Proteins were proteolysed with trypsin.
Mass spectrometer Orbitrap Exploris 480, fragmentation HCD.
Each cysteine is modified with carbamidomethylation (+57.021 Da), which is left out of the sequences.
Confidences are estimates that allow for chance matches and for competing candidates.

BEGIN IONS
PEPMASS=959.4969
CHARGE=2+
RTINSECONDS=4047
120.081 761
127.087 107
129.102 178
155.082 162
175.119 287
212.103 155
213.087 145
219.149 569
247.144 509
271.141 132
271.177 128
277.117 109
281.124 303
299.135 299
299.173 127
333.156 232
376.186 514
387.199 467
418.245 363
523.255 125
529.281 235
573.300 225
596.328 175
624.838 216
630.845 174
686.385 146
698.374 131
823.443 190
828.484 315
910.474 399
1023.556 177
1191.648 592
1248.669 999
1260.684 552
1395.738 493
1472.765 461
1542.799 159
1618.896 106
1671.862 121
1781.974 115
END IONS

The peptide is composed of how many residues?
The peptide has 17 residues.

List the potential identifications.
FVEFFGPALSHLSVPDR
Confidence: 99%

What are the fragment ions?
- 120.081: imm. F
- 127.087: GP-CO internal
- 155.082: GP internal
- 175.119: y1
- 213.087: PD internal
- 219.149: a2
- 247.144: b2
- 277.117: EF internal
- 376.186: b3
- 387.199: y3
- 523.255: b4
- 573.300: y5
- 596.328: y11²⁺
- 624.838: y12²⁺
- 686.385: y6
- 698.374: y13²⁺
- 823.443: y7
- 910.474: y8
- 1023.556: y9
- 1191.648: y11
- 1248.669: y12
- 1395.738: y13
- 1542.799: y14
- 1671.862: y15